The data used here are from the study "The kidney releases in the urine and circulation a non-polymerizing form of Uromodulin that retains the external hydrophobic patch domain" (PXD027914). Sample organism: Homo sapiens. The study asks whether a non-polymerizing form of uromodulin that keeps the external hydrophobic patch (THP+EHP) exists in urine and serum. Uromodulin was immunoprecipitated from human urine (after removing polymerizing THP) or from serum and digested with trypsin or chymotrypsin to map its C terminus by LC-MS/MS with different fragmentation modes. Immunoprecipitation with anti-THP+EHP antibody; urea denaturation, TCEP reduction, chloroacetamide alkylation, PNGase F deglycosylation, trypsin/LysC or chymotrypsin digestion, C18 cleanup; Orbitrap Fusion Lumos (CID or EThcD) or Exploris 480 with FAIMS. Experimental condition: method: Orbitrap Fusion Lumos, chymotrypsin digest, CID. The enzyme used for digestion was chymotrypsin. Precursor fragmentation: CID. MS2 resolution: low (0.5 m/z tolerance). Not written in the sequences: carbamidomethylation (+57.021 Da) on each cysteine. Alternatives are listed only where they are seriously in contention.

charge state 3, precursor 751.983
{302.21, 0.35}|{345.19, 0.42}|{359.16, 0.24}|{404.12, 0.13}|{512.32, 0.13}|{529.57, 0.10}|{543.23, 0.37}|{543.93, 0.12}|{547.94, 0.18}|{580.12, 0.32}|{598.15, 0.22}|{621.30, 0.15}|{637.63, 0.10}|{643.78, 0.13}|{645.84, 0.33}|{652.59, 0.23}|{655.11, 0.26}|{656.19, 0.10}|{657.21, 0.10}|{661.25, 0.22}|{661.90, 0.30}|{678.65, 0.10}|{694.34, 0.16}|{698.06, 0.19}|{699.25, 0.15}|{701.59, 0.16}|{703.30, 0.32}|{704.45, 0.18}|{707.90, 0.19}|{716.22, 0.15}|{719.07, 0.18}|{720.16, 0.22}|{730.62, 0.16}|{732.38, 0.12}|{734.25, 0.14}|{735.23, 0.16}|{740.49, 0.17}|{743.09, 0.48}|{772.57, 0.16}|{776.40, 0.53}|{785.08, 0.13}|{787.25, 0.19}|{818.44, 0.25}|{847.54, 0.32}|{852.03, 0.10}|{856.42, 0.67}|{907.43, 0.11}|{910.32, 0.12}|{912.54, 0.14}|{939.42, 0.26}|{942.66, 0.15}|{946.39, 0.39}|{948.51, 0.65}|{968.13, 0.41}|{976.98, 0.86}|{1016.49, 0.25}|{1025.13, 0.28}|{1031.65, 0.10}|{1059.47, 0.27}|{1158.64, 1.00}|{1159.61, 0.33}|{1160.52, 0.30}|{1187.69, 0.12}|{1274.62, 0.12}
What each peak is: 976.98 = b(18)^2+ | 856.42 = b(15)^2+ | 948.51 = b(17)^2+ | 776.40 = b(14)^2+ | 968.13 = b(18)-H2O^2+ | 946.39 = y(8) | 543.23 = y(5) | 302.21 = y(2) | 645.84 = b(12)-H2O^2+ | 703.30 = y(6) | 847.54 = b(15)-H2O^2+ | 1059.47 = y(9) | 655.11 = b(12)^2+ | 939.42 = b(17)-H2O^2+ | 1016.49 = b(19)-H2O^2+ | 818.44 = y(7) | 359.16 = y(3) | 720.16 = b(7)-H2O | 598.15 = b(11)^2+ | 787.25 = y(14)^2+ | 719.07 = b(13)^2+ | 547.94 = b(10)^2+ | 704.45 = y(6) isotope | 512.32 = b(9)^2+
Suggested sequence: SQMSCSGREATLQDCPSGPW
Assignment confidence: 0.99
Formula: C90H140N28O34S3; Calculated mass: 2252.9249 Da; Source protein: CD5 antigen-like (CD5L, O43866); Organism: Homo sapiens; Neutral mass: 2252.927 Da; Residues the ladder does not order: S1-S6, G7-E9, P16-S17, P19-W20